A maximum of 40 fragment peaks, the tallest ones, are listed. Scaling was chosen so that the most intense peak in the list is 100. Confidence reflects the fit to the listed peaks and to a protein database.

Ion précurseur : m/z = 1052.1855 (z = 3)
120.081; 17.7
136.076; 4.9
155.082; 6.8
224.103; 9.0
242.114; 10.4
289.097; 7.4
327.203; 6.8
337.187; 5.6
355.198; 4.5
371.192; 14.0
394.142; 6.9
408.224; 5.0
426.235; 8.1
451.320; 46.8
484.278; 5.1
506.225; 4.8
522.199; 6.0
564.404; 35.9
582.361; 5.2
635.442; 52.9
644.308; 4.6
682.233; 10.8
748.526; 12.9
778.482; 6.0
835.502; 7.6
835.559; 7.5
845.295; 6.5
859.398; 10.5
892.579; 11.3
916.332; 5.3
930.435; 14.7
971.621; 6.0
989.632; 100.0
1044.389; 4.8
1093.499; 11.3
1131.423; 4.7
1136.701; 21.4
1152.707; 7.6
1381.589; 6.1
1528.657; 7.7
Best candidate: IEQLC[+57.0215]SGAAYC[+57.0215]QFMDMLFPGSIALK[+304.2071]
Match confidence: 0.99
Formula: C134[13C]7H221N31[15N]2O40S4 | Monoisotopic mass: 3153.5332 Da | Share of listed intensity explained: 85% | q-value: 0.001
Annotated peaks:
- 120.081: Imm-F
- 136.076: Imm-Y
- 155.082: int. PG
- 224.103: int. PGS-H2O
- 242.114: int. PGS
- 289.097: int. C[+57.0215]Q
- 355.198: int. PGSI
- 371.192: b3
- 394.142: int. FMD
- 426.235: int. PGSIA
- 451.320: y1
- 484.278: b4
- 522.199: int. QFMD
- 564.404: y2
- 635.442: y3
- 644.308: b5
- 748.526: y4
- 835.559: y5
- 859.398: b8
- 892.579: y6
- 930.435: b9
- 971.621: y7-H2O
- 989.632: y7
- 1093.499: b10
- 1136.701: y8
- 1381.589: b12
- 1528.657: b13

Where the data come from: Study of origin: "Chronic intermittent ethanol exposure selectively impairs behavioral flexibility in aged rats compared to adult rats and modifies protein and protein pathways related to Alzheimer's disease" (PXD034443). Sample species: Rattus norvegicus. The digesting enzyme was trypsin. Data acquired on Q Exactive HF.